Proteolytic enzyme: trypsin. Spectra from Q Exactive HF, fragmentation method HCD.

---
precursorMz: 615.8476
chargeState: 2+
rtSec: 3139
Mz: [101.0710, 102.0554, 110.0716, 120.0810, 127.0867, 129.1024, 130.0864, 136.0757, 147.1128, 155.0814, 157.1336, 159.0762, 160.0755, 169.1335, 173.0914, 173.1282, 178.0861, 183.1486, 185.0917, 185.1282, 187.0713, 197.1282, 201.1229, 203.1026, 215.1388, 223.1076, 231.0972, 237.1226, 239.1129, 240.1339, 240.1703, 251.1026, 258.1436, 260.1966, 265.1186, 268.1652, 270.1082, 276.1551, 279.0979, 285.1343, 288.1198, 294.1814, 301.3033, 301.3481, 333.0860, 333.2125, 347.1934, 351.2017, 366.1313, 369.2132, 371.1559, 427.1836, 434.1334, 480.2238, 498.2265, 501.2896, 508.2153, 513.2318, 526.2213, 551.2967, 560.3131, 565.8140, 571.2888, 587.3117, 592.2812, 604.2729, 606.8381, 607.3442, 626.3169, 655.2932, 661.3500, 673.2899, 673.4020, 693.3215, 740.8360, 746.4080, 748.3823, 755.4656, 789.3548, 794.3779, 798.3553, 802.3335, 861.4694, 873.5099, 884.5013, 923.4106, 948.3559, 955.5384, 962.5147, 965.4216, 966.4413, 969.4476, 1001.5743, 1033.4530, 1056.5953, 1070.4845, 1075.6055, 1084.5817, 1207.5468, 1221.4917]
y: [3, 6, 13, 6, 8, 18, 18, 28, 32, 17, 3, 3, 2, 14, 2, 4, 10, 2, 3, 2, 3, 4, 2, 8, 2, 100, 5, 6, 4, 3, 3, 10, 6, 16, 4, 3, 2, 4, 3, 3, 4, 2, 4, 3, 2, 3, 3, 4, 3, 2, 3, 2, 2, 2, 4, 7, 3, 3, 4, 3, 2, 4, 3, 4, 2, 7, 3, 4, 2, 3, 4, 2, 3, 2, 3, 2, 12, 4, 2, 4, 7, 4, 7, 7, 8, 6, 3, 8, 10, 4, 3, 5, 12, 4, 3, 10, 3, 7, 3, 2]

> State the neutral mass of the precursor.
1229.681 Da, obtained as 2 × (m/z − 1.00728).

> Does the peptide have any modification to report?
No.

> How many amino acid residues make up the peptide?
Residues: 11.

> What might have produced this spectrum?
#1 ALVRLAMEAEK 0.99

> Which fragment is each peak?
- y1, 147.1128
- y2, 276.1551
- y3, 347.1934
- b2, 185.1282
- b7, 755.4656
- b8, 884.5013
- b9, 955.5384
- b10, 1084.5817
- y1-18, 129.1024
- y1-17, 130.0864
- y2-18, 258.1436
- a2, 157.1336
- precursor-18^2+, 606.8381
- imm. E, 102.0554
- precursor-18^2+ M+1, 607.3442

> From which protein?
Voltage-dependent calcium channel subunit alpha-2/delta-1 (Cacna2d1, O08532), residues 96 to 106.

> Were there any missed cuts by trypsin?
Total missed: 1 (after R4).

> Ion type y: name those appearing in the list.
y1, y2 and y3.